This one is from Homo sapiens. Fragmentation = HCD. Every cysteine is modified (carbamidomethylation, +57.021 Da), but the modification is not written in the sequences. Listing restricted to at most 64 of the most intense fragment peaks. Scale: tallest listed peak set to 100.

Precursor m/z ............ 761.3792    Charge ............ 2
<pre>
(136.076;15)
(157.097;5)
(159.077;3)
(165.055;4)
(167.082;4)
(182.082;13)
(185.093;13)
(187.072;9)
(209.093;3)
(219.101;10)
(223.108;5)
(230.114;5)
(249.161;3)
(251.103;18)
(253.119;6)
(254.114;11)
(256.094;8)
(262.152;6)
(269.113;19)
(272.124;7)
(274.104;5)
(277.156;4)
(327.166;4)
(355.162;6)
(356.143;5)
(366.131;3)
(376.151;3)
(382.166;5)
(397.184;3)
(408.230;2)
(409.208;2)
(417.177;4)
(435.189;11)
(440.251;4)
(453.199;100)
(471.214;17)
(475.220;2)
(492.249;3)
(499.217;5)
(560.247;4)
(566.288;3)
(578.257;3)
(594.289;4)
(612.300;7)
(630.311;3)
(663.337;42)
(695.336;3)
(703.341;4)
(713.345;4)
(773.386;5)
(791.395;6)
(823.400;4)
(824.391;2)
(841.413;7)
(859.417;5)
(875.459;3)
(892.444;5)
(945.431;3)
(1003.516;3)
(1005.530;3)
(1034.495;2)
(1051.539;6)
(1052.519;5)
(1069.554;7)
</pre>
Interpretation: GESVGSITQPLPSSY
Confidence: 99%
Modifications: none; Calculated monoisotopic mass: 1520.7359 Da; Precursor neutral mass: 1520.744 Da; Residues whose order the peaks leave open: G1-E2, V4-S6
Annotation:
<pre>
(136.076;15) [Imm-Y]
(157.097;5) [internal VG]
(159.077;3) [a(2)]
(165.055;4) [?]
(167.082;4) [internal PS-H2O]
(182.082;13) [y(1)]
(185.093;13) [internal PS]
(187.072;9) [b(2)]
(209.093;3) [?]
(219.101;10) [?]
(223.108;5) [?]
(230.114;5) [internal TQ]
(249.161;3) [?]
(251.103;18) [y(2)-H2O]
(253.119;6) [?]
(254.114;11) [internal PSS-H2O]
(256.094;8) [b(3)-H2O]
(262.152;6) [?]
(269.113;19) [y(2)]
(272.124;7) [internal PSS]
(274.104;5) [b(3)]
(277.156;4) [?]
(327.166;4) [internal TQP]
(355.162;6) [b(4)-H2O]
(356.143;5) [y(3)]
(366.131;3) [?]
(376.151;3) [?]
(382.166;5) [?]
(397.184;3) [?]
(408.230;2) [?]
(409.208;2) [?]
(417.177;4) [?]
(435.189;11) [y(4)-H2O]
(440.251;4) [internal ITQP]
(453.199;100) [y(4)]
(471.214;17) [?]
(475.220;2) [?]
(492.249;3) [?]
(499.217;5) [b(6)-H2O]
(560.247;4) [?]
(566.288;3) [y(5)]
(578.257;3) [?]
(594.289;4) [?]
(612.300;7) [b(7)-H2O]
(630.311;3) [b(7)]
(663.337;42) [y(6)]
(695.336;3) [?]
(703.341;4) [?]
(713.345;4) [b(8)-H2O]
(773.386;5) [y(7)-H2O]
(791.395;6) [y(7)]
(823.400;4) [?]
(824.391;2) [?]
(841.413;7) [b(9)-H2O]
(859.417;5) [b(9)]
(875.459;3) [?]
(892.444;5) [y(8)]
(945.431;3) [?]
(1003.516;3) [?]
(1005.530;3) [y(9)]
(1034.495;2) [?]
(1051.539;6) [b(11)-H2O]
(1052.519;5) [b(11)-NH3]
(1069.554;7) [b(11)]
</pre>